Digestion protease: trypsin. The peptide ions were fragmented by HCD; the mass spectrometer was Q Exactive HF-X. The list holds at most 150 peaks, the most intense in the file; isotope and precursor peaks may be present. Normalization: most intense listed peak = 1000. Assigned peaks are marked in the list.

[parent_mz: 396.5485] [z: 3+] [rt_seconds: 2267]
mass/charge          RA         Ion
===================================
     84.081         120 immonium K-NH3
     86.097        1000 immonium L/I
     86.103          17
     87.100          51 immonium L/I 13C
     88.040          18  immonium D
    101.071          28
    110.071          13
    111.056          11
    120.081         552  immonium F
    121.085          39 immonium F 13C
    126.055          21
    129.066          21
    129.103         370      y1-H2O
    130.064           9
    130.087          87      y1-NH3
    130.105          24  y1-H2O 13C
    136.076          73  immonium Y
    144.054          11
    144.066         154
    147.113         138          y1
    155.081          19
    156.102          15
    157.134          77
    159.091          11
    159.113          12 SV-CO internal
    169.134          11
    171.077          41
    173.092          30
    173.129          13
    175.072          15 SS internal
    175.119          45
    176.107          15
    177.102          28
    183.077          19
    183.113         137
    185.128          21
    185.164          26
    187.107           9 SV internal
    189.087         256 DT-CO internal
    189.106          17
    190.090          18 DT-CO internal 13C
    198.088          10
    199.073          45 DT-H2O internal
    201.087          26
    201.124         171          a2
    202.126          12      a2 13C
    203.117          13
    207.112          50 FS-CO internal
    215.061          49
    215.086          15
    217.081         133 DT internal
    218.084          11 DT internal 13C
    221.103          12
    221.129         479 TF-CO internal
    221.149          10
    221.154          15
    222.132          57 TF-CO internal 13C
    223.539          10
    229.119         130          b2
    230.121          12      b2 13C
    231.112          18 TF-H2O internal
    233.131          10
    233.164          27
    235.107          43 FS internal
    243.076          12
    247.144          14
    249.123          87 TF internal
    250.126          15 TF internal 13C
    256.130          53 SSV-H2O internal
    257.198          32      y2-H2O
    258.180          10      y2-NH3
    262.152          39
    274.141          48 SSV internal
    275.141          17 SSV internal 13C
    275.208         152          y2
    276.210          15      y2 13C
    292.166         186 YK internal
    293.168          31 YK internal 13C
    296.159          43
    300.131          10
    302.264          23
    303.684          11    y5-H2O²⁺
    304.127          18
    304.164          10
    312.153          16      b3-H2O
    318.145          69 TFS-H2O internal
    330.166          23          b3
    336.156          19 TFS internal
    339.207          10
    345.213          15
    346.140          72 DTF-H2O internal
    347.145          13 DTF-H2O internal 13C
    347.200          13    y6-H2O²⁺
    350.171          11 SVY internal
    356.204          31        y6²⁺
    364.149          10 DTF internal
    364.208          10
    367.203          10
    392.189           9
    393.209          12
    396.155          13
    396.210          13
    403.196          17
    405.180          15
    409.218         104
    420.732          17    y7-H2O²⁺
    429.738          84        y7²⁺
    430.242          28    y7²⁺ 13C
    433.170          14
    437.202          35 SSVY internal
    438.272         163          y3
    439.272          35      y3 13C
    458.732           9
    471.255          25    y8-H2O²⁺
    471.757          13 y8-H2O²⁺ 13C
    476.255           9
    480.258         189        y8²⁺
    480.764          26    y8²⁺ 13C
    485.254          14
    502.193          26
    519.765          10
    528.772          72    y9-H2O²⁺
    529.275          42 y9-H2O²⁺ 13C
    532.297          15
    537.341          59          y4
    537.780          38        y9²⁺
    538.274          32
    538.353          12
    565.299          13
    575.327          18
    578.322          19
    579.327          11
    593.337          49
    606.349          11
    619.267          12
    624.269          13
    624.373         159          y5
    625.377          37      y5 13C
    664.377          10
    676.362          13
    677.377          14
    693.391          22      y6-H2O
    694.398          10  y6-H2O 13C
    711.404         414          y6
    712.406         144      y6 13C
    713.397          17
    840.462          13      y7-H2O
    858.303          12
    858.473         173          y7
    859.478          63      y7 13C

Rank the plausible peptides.
LDTFSSVYKK, very strong, 99%

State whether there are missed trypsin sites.
The sequence shows 1: after K9.

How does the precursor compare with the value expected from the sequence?
We calculate m/z 396.5484, so the error is +0.2 ppm.

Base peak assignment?
m/z: 86.097 | Ion: immonium L/I | Description: the immonium ion of leucine or isoleucine

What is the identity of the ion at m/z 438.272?
m/z 438.272 is due to y3, that is, the last 3 residues (YKK), charge 1+.